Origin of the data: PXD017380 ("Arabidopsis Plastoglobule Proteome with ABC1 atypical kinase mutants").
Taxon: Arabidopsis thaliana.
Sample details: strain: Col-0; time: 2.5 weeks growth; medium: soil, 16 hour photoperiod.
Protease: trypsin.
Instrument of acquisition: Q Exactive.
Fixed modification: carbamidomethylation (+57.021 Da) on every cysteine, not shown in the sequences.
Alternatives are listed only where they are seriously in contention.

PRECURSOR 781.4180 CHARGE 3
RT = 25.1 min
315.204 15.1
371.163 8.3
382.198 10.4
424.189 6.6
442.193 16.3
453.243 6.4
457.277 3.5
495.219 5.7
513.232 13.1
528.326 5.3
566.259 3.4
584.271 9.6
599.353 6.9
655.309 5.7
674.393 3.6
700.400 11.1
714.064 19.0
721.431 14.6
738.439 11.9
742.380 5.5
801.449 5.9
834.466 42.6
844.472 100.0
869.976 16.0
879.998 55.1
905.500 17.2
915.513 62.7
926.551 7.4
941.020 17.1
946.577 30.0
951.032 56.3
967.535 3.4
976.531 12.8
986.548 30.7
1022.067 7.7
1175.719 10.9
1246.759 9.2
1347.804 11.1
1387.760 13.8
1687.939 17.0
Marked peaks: 721.431 [y7], 946.577 [y9], 1175.719 [y11], 1246.759 [y12], 1347.804 [y13], 738.439 [y15++], 1687.939 [y17], 844.472 [y17++], 879.998 [y18++], 915.513 [y19++], 951.032 [y20++], 986.548 [y21++], 1022.067 [y22++], 714.064 [y23+++], 371.163 [b4], 442.193 [b5], 513.232 [b6], 584.271 [b7], 655.309 [b8], 424.189 [b5-H2O], 495.219 [b6-H2O], 566.259 [b7-H2O]
Candidate: DSPAAAAAPDGATATKPKP[Oxidation]PPIGPK
Confidence: speculative, 20%
Lower-ranked matches: DSPAAAAAPDGATATKPKPP[Oxidation]PIGPK [speculative, 20%]; DSPAAAAAPDGATATKPKPPP[Oxidation]IGPK [speculative, 20%]; DSPAAAAAPDGATATKPKPPPIGP[Oxidation]K [speculative, 20%]
The peaks do not settle the modification site.